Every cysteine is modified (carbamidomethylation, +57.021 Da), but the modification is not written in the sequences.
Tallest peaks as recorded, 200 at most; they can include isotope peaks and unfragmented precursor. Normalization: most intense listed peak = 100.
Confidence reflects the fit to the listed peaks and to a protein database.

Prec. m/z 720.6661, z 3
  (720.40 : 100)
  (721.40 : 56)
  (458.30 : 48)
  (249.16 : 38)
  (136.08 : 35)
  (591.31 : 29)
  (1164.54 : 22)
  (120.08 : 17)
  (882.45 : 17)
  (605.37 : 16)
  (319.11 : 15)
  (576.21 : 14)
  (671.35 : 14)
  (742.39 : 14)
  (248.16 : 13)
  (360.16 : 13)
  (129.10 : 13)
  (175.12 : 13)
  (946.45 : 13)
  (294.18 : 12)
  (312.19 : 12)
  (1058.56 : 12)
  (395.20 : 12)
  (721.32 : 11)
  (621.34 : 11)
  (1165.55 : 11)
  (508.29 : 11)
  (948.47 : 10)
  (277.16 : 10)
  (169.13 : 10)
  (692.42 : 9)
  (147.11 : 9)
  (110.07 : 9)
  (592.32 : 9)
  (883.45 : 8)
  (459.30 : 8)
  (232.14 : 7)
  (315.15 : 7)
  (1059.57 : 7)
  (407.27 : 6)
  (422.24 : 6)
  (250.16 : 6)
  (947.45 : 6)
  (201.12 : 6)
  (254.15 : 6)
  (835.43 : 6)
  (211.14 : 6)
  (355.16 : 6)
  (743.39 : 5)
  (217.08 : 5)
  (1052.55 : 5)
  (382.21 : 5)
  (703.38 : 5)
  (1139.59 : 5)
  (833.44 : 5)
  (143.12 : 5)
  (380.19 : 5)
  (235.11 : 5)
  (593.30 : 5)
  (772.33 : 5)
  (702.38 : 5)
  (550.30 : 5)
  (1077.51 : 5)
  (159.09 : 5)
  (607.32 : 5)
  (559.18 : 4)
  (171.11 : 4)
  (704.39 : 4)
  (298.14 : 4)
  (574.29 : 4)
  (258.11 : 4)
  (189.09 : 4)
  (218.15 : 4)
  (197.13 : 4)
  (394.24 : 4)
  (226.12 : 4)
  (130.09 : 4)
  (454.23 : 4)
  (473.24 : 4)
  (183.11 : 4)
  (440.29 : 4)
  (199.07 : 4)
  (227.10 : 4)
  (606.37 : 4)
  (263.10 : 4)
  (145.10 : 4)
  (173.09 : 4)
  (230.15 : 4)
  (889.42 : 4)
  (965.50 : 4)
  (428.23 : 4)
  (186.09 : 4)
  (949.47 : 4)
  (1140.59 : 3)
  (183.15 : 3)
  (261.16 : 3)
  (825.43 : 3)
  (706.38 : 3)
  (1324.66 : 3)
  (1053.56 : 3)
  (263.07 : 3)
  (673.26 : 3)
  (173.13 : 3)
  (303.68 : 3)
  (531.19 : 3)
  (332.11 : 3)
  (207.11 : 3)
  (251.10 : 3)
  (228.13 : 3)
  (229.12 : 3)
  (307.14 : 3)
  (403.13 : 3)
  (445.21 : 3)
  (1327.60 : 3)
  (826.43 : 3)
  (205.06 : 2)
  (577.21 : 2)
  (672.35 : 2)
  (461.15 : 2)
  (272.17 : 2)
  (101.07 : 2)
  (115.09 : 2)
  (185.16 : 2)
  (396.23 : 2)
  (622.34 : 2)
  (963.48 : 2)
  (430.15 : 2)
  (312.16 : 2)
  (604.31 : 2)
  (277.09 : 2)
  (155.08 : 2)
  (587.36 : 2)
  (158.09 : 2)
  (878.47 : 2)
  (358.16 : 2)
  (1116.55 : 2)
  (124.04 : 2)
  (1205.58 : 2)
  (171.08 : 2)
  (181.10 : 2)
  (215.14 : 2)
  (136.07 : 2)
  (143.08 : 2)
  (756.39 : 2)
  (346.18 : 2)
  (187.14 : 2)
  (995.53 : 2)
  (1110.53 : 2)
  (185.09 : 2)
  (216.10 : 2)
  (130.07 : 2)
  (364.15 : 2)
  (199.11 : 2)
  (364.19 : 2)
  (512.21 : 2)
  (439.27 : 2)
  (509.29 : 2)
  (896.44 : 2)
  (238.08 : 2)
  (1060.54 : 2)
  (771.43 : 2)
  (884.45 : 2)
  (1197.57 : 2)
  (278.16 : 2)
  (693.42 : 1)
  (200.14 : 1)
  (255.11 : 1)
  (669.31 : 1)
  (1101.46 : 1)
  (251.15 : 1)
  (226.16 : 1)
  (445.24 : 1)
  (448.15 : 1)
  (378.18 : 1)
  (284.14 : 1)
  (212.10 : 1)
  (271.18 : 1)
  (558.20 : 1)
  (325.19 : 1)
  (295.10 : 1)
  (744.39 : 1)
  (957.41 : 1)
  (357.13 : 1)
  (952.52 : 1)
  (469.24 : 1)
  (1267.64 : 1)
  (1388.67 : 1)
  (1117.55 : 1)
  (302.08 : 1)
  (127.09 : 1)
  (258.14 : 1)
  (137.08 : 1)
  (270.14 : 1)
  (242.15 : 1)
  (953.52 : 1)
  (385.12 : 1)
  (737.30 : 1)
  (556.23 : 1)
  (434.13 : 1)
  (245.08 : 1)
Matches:
  AADM(ox)GNPVGQSGLGM(ox)AYLYGR, 99%
Chemical formula: C91H142N26O31S2 | Calculated mass: 2158.9776 Da | Precursor error: -0.5 ppm | Share of listed intensity explained: 23% | Backbone bonds with an ion: 16 of 20 | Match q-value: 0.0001 | Residues whose order the peaks leave open: M4-N6, G9-Q10
Assigned peaks: 175.12: y1 | 232.14: y2 | 395.20: y3 | 508.29: y4 | 671.35: y5 | 742.39: y6 | 889.42: y7 | 946.45: y8 | 1116.55: y10 | 1388.67: y13 | 143.08: b2 | 258.11: b3 | 576.21: b6 | 673.26: b7 | 772.33: b8 | 957.41: b10 | 1101.46: b12 | 158.09: y1-NH3 | 378.18: y3-NH3 | 825.43: y7-CH4SO | 882.45: y8-CH4SO | 995.53: y9-CH4SO | 1052.55: y10-CH4SO | 1139.59: y11-CH4SO | 1267.64: y12-CH4SO | 1324.66: y13-CH4SO | 512.21: b6-CH4SO | 558.20: b6-H2O | 559.18: b6-NH3 | 115.09: a2 | 228.13: int(GLG) | 254.15: int(PVG) | 258.14: int(SGL) | 382.21: int(PVGQ) | 434.13: int(DM(ox)GN) | 469.24: int(PVGQS) | 101.07: immonium Q | 136.08: immonium Y | 137.08: immonium Y iso1 | 509.29: y4 iso1 | 577.21: b6 iso1 | 672.35: y5 iso1 | 743.39: y6 iso1 | 744.39: y6 iso2 | 826.43: y7-CH4SO iso1 | 883.45: y8-CH4SO iso1 | 884.45: y8-CH4SO iso2 | 947.45: y8 iso1 | 1053.56: y10-CH4SO iso1 | 1117.55: y10 iso1 | 1140.59: y11-CH4SO iso1

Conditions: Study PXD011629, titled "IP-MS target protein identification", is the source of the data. Peptides were generated by digestion with trypsin. The experiment used HCD for fragmentation.